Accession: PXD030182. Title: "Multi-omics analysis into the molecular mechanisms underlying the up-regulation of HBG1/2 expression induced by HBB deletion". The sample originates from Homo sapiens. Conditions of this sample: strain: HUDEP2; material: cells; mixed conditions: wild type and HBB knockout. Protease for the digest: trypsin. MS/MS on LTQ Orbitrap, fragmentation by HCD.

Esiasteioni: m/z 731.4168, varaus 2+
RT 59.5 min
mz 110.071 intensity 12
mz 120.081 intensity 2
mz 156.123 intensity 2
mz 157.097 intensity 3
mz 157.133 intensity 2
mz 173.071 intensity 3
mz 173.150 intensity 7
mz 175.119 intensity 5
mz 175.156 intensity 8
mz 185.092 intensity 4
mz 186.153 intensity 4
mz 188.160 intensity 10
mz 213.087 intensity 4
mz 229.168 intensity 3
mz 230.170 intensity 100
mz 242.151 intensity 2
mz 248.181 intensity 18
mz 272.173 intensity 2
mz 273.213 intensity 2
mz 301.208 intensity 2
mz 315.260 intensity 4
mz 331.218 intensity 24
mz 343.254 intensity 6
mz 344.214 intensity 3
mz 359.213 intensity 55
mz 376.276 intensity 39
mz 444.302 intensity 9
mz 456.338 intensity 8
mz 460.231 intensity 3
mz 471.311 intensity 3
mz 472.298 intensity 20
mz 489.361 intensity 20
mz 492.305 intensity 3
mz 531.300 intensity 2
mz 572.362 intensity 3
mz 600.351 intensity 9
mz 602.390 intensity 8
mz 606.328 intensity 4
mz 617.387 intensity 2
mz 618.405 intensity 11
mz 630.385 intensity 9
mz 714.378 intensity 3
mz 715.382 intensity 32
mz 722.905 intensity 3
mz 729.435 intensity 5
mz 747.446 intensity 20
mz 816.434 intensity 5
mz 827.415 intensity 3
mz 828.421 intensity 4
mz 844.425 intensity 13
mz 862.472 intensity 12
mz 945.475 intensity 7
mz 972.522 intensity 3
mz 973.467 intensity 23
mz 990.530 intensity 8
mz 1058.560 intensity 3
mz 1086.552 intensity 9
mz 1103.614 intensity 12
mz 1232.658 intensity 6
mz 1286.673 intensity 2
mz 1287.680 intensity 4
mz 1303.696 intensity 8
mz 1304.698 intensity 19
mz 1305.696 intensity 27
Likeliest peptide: [TMT6plex]-EIQDEELK[TMT6plex]
Reliability: 99%
Modifications: a TMT 6/10/11-plex tag on the N-terminus and a TMT 6/10/11-plex tag on K8; Elemental formula: C58[13C]8H110N12[15N]2O22; Calculated mass: 1460.8128 Da; Precursor error: +4.3 ppm; Bond coverage: 7 of 7; From protein: AP-5 complex subunit zeta-1 (AP5Z1, O43299); Residues: 15-22; Precursor neutral mass: 1460.819 Da; Residues the ladder does not order: none
Peak labels: cleaved tag (230.170) | b1 (359.213) | y1 (376.276) | b4 (715.382) | a1 (331.218) | b6 (973.467) | b2 (472.298) | y2 (489.361) | y4 (747.446) | b5 (844.425) | y7 (1103.614) | y5 (862.472) | y3 (618.405) | b3 (600.351) | b7 (1086.552) | a2 (444.302) | y6 (990.530) | a6 (945.475) | y4-H2O (729.435) | a5 (816.434) | a7 (1058.560) | parent-NH3²⁺ (722.905) | a3 (572.362) | y6-H2O (972.522) | internal-IQ (242.151)